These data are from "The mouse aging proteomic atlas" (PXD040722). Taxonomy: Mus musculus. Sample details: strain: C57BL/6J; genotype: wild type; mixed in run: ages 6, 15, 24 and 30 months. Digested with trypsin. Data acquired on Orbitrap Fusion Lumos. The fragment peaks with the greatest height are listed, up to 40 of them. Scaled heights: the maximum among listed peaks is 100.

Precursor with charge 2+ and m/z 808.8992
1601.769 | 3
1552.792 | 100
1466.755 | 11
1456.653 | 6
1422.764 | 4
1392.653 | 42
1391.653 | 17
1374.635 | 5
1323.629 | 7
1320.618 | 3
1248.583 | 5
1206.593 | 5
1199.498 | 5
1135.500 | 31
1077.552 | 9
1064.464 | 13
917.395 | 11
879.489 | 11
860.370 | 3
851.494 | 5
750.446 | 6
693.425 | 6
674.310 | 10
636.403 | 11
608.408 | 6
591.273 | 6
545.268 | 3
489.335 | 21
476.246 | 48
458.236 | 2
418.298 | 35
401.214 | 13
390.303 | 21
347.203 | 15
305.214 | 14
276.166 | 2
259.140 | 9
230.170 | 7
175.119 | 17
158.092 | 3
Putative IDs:
1) [+304.2071]-IAFGGEM[+15.9949]DEATR (confident)
Modifications: a TMTpro tag on the N-terminus and oxidation on M7
Formula: C62[13C]7H110N16[15N]2O24S
Bond coverage: 11 of 11
Order taken from the database: none
Annotated peaks:
175.119 y1
276.166 y2
347.203 y3
476.246 y4
591.273 y5
1199.498 y11
418.298 b1
489.335 b2
636.403 b3
693.425 b4
750.446 b5
879.489 b6
158.092 y1-NH3
259.140 y2-NH3
458.236 y4-H2O
674.310 y6-CH4SO
860.370 y8-CH4SO
917.395 y9-CH4SO
1064.464 y10-CH4SO
1135.500 y11-CH4SO
1077.552 b8-CH4SO
1206.593 b9-CH4SO
1323.629 b10-H2O
390.303 a1
608.408 a3
851.494 a6
305.214 tag ion